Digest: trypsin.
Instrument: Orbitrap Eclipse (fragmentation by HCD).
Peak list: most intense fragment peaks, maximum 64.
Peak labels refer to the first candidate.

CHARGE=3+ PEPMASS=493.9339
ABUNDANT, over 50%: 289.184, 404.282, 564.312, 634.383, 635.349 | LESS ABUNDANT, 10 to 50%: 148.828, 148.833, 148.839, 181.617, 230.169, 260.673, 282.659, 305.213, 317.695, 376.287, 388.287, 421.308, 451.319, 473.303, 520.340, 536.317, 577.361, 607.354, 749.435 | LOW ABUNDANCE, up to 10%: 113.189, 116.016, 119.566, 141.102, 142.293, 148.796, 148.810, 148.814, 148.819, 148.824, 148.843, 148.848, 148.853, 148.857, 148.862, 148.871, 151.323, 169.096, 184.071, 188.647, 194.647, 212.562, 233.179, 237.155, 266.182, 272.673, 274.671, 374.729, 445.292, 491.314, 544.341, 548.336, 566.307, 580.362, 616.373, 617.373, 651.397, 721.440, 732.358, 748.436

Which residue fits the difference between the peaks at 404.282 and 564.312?
The gap amounts to 160.030; the matching residue is cysteine (C) with carbamidomethylation at residue mass 160.031.

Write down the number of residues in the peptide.
It contains 8 residues.

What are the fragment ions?
635.35 [b3], 564.31 [b2], 289.18 [y3-H3PO4++], 404.28 [b1], 634.38 [y4-H3PO4], 451.32 [y1], 305.21 [cleaved tag], 260.67 [y2-H3PO4++], 607.35 [a3], 520.34 [y2-H3PO4], 577.36 [y3-H3PO4], 317.70 [y4-H3PO4++], 376.29 [a1], 536.32 [a2], 732.36 [y4], 748.44 [b4]

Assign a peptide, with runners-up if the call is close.
- [TMTpro]-VC[Carbamidomethyl]ALGGS[Phospho]K[TMTpro]: 99%

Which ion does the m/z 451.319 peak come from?
m/z 451.319 = y1; the last residue (K), charge 1+.

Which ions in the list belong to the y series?
y1 and y4.

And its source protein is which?
WD repeat-containing protein 1 (WDR1, O75083), residues 224 to 231.